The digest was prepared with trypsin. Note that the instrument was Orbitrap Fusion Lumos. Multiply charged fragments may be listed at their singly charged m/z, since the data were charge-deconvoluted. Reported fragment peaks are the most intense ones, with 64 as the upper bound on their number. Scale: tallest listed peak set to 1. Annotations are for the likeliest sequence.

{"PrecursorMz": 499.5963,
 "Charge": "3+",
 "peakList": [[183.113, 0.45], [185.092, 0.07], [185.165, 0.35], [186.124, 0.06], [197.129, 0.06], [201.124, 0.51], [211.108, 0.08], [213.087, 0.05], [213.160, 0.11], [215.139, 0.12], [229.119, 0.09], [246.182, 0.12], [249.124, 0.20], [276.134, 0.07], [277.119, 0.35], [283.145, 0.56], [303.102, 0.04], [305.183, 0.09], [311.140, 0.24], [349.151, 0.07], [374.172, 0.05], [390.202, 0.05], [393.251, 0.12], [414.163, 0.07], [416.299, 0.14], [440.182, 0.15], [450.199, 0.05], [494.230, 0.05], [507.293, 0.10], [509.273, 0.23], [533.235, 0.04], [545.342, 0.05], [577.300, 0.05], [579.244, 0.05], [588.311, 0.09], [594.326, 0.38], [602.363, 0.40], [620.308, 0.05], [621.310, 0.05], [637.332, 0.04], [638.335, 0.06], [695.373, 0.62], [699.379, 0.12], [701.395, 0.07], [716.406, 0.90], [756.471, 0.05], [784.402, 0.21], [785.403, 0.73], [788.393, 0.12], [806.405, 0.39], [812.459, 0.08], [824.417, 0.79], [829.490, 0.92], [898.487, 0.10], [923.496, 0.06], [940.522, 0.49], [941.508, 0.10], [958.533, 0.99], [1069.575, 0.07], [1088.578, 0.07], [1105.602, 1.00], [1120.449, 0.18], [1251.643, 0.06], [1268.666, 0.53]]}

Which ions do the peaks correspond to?
* 1105.602 = y9
* 958.533 = y8
* 829.490 = y7
* 716.406 = y6
* 283.145 = internal YF-CO
* 1268.666 = y10
* 201.124 = a2
* 940.522 = y8-H2O
* 602.363 = y5
* 277.119 = internal FE
* 311.140 = internal YF
* 249.124 = internal FE-CO
* 440.182 = internal YFE
* 416.299 = y3
* 699.379 = y6-NH3
* 941.508 = y8-NH3
* 229.119 = b2
* 812.459 = y7-NH3
* 211.108 = b2-H2O
* 1088.578 = y9-NH3
* 1251.643 = y10-NH3
* 545.342 = y4
* 374.172 = b3-H2O
* 390.202 = internal FEL

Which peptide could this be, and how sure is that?
* EVYFELNGELRK (0.99)

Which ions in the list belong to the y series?
y3, y4, y5, y6, y7, y8, y9 and y10.